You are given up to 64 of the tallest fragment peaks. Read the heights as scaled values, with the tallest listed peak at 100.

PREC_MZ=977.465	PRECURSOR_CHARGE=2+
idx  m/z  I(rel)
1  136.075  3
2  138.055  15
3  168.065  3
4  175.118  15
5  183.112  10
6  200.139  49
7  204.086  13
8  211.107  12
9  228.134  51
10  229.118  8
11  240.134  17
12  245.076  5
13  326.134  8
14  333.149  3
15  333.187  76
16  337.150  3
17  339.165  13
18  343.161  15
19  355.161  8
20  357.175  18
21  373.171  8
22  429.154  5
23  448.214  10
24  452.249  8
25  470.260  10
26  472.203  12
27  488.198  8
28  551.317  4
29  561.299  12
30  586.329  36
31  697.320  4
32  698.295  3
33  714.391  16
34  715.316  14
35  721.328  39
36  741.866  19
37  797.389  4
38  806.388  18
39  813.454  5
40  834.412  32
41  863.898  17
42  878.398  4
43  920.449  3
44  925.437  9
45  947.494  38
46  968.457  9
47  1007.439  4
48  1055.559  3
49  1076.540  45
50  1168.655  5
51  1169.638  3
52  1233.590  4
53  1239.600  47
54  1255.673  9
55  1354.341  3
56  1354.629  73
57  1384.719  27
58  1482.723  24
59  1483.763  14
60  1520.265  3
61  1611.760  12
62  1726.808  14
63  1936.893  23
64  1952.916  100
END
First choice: NLN(deam)EKDYELLC(cam)LDGTR
P(correct): 0.99
Monoisotopic mass: 1952.9150 Da | Explained intensity: 65% | Protein match: Serotransferrin (TF, P02787) | Location: 572-587 | Observed mass: 1952.915 Da
Marked peaks:
175.118 y1
333.187 y3
448.214 y4
561.299 y5
721.328 y6
834.412 y7
947.494 y8
1076.540 y9
1239.600 y10
1354.629 y11
1482.723 y12
741.866 y12^2
1611.760 y13
806.388 y13^2
1726.808 y14
863.898 y14^2
920.449 y15^2
228.134 b2
343.161 b3
472.203 b4
715.316 b6
1007.439 b8
1233.590 b10
697.320 b11^2
797.389 y13-H2O^2
211.107 b2-NH3
326.134 b3-NH3
698.295 b6-NH3
200.139 a2
968.457 p-H2O^2
229.118 internal LN(deam)
245.076 internal N(deam)E
355.161 internal N(deam)EK-H2O
373.171 internal N(deam)EK
488.198 internal N(deam)EKD
136.075 Y immonium

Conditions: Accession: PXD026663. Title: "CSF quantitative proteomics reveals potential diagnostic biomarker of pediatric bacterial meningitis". The sample was prepared from Homo sapiens. Recorded for this sample: material: cerebrospinal fluid. Digestion of the proteins employed trypsin. Acquisition was done on Q Exactive. The software merged each recognised isotope cluster into one peak at charge 1.